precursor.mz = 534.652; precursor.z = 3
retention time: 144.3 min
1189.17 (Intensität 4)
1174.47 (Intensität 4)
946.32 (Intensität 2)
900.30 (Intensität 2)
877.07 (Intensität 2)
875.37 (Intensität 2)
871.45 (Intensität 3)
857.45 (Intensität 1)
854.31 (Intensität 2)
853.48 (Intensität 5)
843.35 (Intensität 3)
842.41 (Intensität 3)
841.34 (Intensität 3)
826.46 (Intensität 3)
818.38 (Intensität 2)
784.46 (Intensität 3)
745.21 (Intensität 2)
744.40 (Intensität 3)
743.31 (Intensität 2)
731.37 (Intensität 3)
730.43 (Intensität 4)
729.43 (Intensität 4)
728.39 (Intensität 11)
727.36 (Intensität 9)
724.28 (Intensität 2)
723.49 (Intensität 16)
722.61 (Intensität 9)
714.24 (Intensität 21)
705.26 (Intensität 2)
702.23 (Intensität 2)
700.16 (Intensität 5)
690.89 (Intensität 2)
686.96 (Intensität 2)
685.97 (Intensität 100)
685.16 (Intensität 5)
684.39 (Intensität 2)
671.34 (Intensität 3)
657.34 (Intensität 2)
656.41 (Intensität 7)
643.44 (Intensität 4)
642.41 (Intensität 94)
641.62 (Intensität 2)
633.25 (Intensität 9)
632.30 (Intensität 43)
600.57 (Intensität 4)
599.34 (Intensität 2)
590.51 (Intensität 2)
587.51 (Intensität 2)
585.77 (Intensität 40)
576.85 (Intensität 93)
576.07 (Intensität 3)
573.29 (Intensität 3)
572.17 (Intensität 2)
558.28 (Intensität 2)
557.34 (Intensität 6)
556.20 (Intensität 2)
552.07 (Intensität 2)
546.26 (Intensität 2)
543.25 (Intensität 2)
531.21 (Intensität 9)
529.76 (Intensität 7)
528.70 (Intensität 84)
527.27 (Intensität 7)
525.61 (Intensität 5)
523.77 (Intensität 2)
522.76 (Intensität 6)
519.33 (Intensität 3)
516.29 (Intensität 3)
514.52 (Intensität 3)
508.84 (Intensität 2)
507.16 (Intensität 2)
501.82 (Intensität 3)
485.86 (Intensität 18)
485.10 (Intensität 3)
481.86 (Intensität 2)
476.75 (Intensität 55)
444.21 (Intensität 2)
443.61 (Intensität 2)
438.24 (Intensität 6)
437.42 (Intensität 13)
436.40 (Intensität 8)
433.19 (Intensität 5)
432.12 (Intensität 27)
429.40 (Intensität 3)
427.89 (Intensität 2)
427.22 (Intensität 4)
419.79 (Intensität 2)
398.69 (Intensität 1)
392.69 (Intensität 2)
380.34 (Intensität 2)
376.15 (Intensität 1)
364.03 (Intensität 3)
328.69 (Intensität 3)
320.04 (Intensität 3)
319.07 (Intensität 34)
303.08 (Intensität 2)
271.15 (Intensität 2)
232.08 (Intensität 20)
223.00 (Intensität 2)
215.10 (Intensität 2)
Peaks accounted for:
- y2 +GR, 232.08
- y3 +S, 319.07
- y4 +L, 432.12
- y5 +V, 531.21
- y6 +T, 632.30
- y8 +SV, 818.38
- y9 +G, 875.37
- b3 +[TMT6plex]-LDV, 557.34
- b4 +V, 656.41
- b5 +A, 727.36
- b6 +G, 784.46
- b7 +S, 871.45
- b8^2 +V, 485.86
- b10^2 +TV, 585.77
- b11^2 +L, 642.41
- b12^2 +S, 685.97
- b8-18^2, 476.75
- b10-18^2, 576.85
- b13^2 or y7-17, 714.24
- precursor-18^3, 528.70
- y4 M+1, 433.19
- b3 M+1, 558.28
- y6 M+1, 633.25
- b4 M+1, 657.34
Peptide call: [TMT6plex]-LDVVAGSVTVLSGR (confidence 0.99)
Chemical formula: C67[13C]4H125N18[15N]O22
Calculated monoisotopic mass: 1600.9351 Da
Bonds covered: 10 of 13
Protein match: EMILIN-1 (EMILIN1, Q9Y6C2)
Location: 369-382
Neutral mass: 1600.934 Da
Residues whose order the peaks leave open: L1-V3, G13-R14

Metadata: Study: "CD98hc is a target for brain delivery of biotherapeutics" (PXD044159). This one is from Homo sapiens. Proteins were proteolysed with trypsin. Setup: Orbitrap Fusion, CID. Low-resolution MS/MS; allow 0.5 m/z on fragment masses.